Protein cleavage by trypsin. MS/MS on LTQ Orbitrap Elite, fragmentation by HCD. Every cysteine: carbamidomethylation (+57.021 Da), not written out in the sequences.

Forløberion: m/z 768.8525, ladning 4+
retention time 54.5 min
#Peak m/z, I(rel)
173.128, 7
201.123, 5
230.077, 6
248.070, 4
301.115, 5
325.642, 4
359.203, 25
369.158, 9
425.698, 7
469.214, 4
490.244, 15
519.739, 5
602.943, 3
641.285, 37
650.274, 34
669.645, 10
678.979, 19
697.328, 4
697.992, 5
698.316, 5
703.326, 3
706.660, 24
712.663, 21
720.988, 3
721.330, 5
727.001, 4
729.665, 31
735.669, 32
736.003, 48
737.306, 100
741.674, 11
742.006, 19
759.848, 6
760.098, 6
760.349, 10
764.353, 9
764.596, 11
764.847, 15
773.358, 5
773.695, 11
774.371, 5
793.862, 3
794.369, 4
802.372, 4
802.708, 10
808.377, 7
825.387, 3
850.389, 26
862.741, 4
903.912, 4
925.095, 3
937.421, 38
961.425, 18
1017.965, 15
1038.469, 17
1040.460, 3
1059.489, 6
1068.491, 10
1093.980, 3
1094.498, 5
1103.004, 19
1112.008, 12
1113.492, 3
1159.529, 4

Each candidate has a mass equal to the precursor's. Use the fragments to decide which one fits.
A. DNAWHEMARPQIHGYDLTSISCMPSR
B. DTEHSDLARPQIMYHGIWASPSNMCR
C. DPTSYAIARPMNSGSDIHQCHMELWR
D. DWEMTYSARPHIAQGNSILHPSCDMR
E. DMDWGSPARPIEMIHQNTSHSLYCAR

Candidate A.

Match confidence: very high
Assignments:
y3: 359.20
y4: 490.24
y5: 650.27
y5²⁺: 325.64
y6: 737.31
y6²⁺: 369.16
y7: 850.39
y7²⁺: 425.70
y8: 937.42
y8²⁺: 469.21
y9: 1038.47
y9²⁺: 519.74
y22³⁺: 862.74
b2: 230.08
b3: 301.12
b13²⁺: 793.86
b15²⁺: 903.91
b15³⁺: 602.94
b16²⁺: 961.43
b16³⁺: 641.29
b17²⁺: 1017.97
b17³⁺: 678.98
b18²⁺: 1068.49
b18³⁺: 712.66
b19²⁺: 1112.01
b19³⁺: 741.67
b21³⁺: 808.38
b18-H2O²⁺: 1059.49
b19-H2O²⁺: 1103.00
parent-H2O⁴⁺: 764.35
parent-NH3⁴⁺: 764.60
int. SI-CO: 173.13
int. SI: 201.12
int. SC: 248.07
b19³⁺ isotope: 742.01
parent-NH3⁴⁺ isotope: 764.85
b13²⁺ isotope: 794.37